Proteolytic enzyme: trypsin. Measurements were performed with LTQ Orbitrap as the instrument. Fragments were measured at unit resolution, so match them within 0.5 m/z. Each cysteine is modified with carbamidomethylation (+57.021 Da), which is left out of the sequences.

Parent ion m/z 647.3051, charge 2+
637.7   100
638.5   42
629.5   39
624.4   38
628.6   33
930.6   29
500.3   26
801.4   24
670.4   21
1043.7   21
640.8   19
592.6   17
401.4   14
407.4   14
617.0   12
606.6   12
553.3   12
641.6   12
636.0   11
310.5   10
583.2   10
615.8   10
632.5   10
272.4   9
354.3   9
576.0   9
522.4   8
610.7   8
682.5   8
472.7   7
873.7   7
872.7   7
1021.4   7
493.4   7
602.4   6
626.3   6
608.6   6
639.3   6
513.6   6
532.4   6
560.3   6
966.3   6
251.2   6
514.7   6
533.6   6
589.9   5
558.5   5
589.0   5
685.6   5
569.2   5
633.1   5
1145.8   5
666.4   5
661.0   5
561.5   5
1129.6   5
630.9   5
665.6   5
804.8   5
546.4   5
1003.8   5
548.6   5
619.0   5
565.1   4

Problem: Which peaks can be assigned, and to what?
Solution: 310.5 = y(2) +YK, 583.2 = y(5) +SSV, 670.4 = y(6) +S, 801.4 = y(7) +M, 401.4 = y(7)^2, 930.6 = y(8) +E, 1043.7 = y(9) +I, 522.4 = y(9)^2, 251.2 = b(2) +YS, 493.4 = b(4) +IE, 624.4 = b(5) +M, 1129.6 = b(10)-18

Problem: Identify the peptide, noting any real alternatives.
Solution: YSIEMSSSVYK - very strong, 99%

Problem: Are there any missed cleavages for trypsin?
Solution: None present.